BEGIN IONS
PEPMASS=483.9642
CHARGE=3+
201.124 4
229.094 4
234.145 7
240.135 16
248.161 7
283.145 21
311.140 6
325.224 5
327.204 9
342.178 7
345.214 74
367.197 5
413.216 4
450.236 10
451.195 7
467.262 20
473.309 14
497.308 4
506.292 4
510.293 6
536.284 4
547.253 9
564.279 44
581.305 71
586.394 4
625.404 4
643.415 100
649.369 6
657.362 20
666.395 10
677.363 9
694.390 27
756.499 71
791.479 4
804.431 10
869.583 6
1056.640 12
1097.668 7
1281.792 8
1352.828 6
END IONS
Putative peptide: PAALNNLIGLKPTK
Match probability: 99%
Other possibilities: none close
Elemental formula: C66H116N18O18
Calculated monoisotopic mass: 1448.8715 Da
Mass error: -0.5 ppm
Share of listed intensity explained: 80%
Bond coverage: 12 of 13
Source protein: Urea amidolyase (DUR1,2, P32528)
Protein positions: 189-202
Taxon: Saccharomyces cerevisiae
Neutral mass: 1448.871 Da
Order not fixed by the main ion series: T13-K14
Matched peaks: [(229.094, "int NN"), (240.135, "b3"), (248.161, "y2"), (327.204, "y3-H2O"), (342.178, "int LNN"), (345.214, "y3"), (413.216, "int ALNN"), (450.236, "b5-NH3"), (467.262, "b5"), (473.309, "y4"), (564.279, "b6-NH3"), (581.305, "b6"), (586.394, "y5"), (625.404, "y6-H2O"), (643.415, "y6"), (666.395, "a7"), (677.363, "b7-NH3"), (694.390, "b7"), (756.499, "y7"), (869.583, "y8"), (1097.668, "y10"), (1281.792, "y12"), (1352.828, "y13")]

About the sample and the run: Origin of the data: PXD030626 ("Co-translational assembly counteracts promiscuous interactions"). The origin of the sample is Saccharomyces cerevisiae. Enzyme used for proteolysis: trypsin. MS used: Orbitrap Fusion Lumos. Where isotope peaks gave a fragment's charge, it was converted to its singly charged m/z.